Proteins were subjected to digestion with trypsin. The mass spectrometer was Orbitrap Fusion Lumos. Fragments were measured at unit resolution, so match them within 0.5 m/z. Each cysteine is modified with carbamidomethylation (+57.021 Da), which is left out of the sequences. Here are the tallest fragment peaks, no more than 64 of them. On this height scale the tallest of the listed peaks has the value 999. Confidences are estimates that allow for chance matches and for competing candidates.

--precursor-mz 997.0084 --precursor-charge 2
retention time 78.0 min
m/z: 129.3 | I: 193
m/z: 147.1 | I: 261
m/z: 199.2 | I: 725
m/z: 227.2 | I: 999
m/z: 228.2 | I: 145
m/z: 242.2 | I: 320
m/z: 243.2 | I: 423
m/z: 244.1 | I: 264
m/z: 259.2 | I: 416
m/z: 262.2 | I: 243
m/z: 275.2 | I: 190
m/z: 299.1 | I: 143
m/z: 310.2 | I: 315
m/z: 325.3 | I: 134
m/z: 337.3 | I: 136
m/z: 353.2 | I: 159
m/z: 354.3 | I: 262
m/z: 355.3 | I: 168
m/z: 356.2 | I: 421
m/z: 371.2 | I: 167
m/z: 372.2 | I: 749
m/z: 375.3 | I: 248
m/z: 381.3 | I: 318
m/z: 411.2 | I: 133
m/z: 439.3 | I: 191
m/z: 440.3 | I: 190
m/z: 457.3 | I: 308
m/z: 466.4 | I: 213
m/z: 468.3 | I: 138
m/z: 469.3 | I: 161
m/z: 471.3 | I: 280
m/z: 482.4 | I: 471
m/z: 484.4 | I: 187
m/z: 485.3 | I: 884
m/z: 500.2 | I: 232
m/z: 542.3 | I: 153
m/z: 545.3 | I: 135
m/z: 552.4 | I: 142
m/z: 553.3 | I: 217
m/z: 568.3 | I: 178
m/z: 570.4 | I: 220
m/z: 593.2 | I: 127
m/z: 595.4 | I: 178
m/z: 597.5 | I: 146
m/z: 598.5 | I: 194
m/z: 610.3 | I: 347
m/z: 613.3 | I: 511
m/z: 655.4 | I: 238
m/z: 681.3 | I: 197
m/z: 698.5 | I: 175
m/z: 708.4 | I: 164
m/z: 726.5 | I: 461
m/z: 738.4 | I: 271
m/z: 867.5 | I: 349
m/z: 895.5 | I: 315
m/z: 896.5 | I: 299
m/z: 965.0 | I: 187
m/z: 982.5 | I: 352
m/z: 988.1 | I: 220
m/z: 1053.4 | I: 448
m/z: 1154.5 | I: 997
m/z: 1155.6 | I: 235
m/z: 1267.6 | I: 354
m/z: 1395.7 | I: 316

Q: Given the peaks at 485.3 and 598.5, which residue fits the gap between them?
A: gap=113.2; residue=leucine or isoleucine (L/I); residue mass=113.1

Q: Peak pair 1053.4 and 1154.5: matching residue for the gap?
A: Difference 101.1, in line with threonine (T) (residue mass 101.0).

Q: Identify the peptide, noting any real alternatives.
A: LLEELGAITADEQQTAYK (99%)

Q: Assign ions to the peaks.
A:
ion	m/z
y1	147.1
a2	199.2
b2	227.2
y2	310.2
b3	356.2
y3	381.3
y4	482.4
b4	485.3
a5	570.4
y5-NH3	593.2
b5	598.5
y5	610.3
b6	655.4
y13++ or a7	698.5
b7-H2O	708.4
b7	726.5
y6	738.4
y7	867.5
y8	982.5
p-H2O++	988.1
y9	1053.4
y10	1154.5
y10 isotope	1155.6
y11	1267.6
y13	1395.7